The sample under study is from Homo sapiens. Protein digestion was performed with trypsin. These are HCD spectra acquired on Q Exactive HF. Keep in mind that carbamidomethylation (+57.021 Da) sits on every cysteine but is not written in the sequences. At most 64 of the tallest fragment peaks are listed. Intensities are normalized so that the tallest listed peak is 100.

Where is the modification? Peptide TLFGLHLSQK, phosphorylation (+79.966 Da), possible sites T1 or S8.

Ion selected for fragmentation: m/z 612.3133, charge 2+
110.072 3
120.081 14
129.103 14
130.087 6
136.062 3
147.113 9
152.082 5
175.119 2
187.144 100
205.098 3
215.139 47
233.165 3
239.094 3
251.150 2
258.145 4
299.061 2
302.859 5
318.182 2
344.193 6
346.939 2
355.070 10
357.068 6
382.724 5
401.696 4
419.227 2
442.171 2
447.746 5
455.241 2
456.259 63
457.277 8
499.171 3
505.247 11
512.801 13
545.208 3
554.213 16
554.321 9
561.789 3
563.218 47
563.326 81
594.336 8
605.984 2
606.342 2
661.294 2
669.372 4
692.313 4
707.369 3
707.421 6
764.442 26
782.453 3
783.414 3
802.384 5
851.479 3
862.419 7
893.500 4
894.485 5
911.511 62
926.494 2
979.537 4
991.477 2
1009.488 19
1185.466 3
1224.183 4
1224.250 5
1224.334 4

The site turns out to be S8: TLFGLHLS(+79.97)QK. Localization to S8 is in line with b2+ at 215.139, y8++ at 505.247 and y8+ at 1009.488; localization to T1 is not.

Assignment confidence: almost certain, 99%
Peak identities:
187.144	a2+
563.326	precursor-H3PO4++
456.259	y8-H3PO4++
911.511	y8-H3PO4+
215.139	b2+
764.442	b7-H2O+
1009.488	y8+
129.103	y1-H2O+
120.081	imm(F)
512.801	y9-H3PO4++
505.247	y8++
147.113	y1+
594.336	y5-H3PO4+
457.277	y4-H3PO4+
862.419	y7+
707.421	y6-H3PO4+
130.087	y1-NH3+
344.193	b3-H2O+
382.724	b7-H2O++
692.313	y5+
979.537	b9-H3PO4+
258.145	y2-NH3+
669.372	b6+
110.072	imm(H)
205.098	internal FG
851.479	b8-H3PO4+
561.789	y9++
782.453	b7+
318.182	internal LFG
991.477	y8-H2O+
455.241	internal FGLH
442.171	y3+
251.150	internal LH
419.227	b4+